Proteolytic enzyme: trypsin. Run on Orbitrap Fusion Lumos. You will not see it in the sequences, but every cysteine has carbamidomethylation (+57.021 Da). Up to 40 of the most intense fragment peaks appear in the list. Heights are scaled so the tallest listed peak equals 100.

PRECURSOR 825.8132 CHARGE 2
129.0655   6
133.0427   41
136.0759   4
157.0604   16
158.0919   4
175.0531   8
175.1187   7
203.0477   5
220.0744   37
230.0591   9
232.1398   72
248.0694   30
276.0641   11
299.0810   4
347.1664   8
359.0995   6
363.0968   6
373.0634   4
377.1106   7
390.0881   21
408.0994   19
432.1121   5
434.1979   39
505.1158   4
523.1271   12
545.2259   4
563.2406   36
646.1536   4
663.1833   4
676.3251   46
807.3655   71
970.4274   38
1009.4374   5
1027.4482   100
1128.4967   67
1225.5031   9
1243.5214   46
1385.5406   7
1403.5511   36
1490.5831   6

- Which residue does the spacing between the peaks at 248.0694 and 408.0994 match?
  The gap comes to 160.0300. The residue that fits is cysteine (C) with carbamidomethylation, residue mass 160.0306.

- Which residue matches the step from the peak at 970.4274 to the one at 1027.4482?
  The match is glycine (G): gap 57.0208, residue mass 57.0215.

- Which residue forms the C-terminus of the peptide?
  R = arginine.

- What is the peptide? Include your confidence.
  CSCDTGYMLESDGR (0.99)

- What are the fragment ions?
  - 1027.4482: y(9)
- 232.1398: y(2)
- 807.3655: y(7)
- 1128.4967: y(10)
- 1243.5214: y(11)
- 676.3251: y(6)
- 133.0427: a(1)
- 434.1979: y(4)
- 970.4274: y(8)
- 220.0744: a(2)
- 563.2406: y(5)
- 1403.5511: y(12)
- 248.0694: b(2)
- 390.0881: b(3)-H2O
- 408.0994: b(3)
- 523.1271: b(4)
- 276.0641: internal CD
- 230.0591: b(2)-H2O
- 1225.5031: y(11)-H2O
- 347.1664: y(3)
- 377.1106: internal CDT
- 175.1187: y(1)
- 1385.5406: y(12)-H2O
- 359.0995: internal CDT-H2O
- 363.0968: internal SCD
- 1490.5831: y(13)
- 1009.4374: y(9)-H2O
- 663.1833: b(6)-H2O
- 545.2259: y(5)-H2O
- 505.1158: b(4)-H2O
- 136.0759: Imm-Y
- 158.0919: y(1)-NH3